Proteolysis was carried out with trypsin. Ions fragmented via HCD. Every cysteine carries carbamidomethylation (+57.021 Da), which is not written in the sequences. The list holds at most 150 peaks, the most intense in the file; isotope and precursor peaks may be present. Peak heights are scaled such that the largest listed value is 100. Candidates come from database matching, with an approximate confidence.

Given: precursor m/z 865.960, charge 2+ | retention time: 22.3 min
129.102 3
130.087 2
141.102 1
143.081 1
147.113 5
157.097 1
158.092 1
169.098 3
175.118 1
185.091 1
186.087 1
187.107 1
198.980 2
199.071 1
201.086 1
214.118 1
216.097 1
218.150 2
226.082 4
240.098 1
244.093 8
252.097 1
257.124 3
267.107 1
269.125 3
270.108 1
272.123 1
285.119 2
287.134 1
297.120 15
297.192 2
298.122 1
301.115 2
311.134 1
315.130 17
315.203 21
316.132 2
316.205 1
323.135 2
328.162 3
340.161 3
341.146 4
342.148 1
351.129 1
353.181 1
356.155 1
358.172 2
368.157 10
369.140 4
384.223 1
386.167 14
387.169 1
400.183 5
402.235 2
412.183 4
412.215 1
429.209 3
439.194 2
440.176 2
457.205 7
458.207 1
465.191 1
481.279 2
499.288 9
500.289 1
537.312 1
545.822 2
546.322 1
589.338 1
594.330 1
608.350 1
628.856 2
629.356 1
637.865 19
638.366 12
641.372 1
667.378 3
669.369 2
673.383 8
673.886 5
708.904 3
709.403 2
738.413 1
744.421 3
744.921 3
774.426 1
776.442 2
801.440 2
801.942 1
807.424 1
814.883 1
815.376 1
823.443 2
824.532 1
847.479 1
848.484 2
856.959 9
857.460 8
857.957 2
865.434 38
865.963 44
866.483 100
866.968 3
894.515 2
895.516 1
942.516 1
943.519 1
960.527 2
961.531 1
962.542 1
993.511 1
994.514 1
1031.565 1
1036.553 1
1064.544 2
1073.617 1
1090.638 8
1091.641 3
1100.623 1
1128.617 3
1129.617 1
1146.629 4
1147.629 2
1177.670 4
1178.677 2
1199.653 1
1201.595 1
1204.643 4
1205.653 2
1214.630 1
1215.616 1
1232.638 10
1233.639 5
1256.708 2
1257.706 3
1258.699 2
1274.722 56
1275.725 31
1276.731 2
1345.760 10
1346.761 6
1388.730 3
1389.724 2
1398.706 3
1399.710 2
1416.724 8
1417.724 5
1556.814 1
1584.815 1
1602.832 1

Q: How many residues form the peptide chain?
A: Number of residues: 18.

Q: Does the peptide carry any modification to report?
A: None to report.

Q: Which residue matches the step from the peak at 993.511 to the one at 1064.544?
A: The interval measures 71.033 and matches alanine (A), residue mass 71.037.

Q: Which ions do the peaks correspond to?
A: y1 +K 147.11, y2 +A 218.15, y3 +P 315.20, y4 +S 402.24, y5 +P 499.29, y7 +PA 667.38, y8 +A 738.41, y9 +R 894.52, y11 +PV 1090.64, y11(2+) 545.82, y12 +S 1177.67, y12(2+) 589.34, y13 +P 1274.72, y13(2+) 637.87, y14 +A 1345.76, y14(2+) 673.38, y15(2+) +A 708.90, y16(2+) +A 744.42, y17(2+) +N 801.44, b2 +EN 244.09, b3 +A 315.13, b4 +A 386.17, b5 +A 457.21, b10 993.51, b11 +A 1064.54, b13 +PA 1232.64, b15 +PS 1416.72, b17 +PA 1584.82, y1-H2O 129.10, y1-NH3 130.09, y3-H2O 297.19, y4-H2O 384.22, y5-H2O 481.28, y11-NH3 1073.62, y11-NH3(2+) 537.31, y13-H2O 1256.71, y13-NH3 1257.71, y13-H2O(2+) 628.86, b2-H2O 226.08, b3-H2O 297.12, b4-H2O 368.16, b4-NH3 369.14, b5-H2O 439.19, b5-NH3 440.18, b13-H2O 1214.63, b13-NH3 1215.62, b15-H2O 1398.71, a2 216.10, a3 287.13, a4 358.17, a5 429.21, a11 1036.55, a13 1204.64, a15 1388.73, a17 1556.81, precursor-H2O(2+) 856.96, precursor(2+) 865.96, internal-AP-CO 141.10, internal-AA 143.08, internal-PS-CO 157.10, internal-NA-CO 158.09, internal-AP 169.10, internal-PS 185.09, internal-NA 186.09, internal-AAA 214.12, internal-NAA 257.12, internal-NAAA 328.16, internal-APSP 353.18, internal-PSPVRA 608.35, b3-H2O 13C 298.12, b3 13C 316.13, y3 13C 316.21, b4 13C 387.17, b5 13C 458.21, y5 13C 500.29, y11(2+) 13C 546.32, y13-H2O(2+) 13C 629.36, y13(2+) 13C 638.37, y14(2+) 13C 673.89, y15(2+) 13C 709.40, y16(2+) 13C 744.92, y17(2+) 13C 801.94, precursor-H2O(2+) 13C 857.46, precursor-H2O(2+) 13C2 857.96, y9 13C 895.52, b10 13C 994.51, y11 13C 1091.64, y12 13C 1178.68, a13 13C 1205.65, b13 13C 1233.64, y13-NH3 13C 1258.70, y13 13C 1275.73, y13 13C2 1276.73, y14 13C 1346.76, a15 13C 1389.72, b15-H2O 13C 1399.71, b15 13C 1417.72

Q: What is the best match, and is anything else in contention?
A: ENAAAPSPVRAPAPSPAK
Match confidence: 99%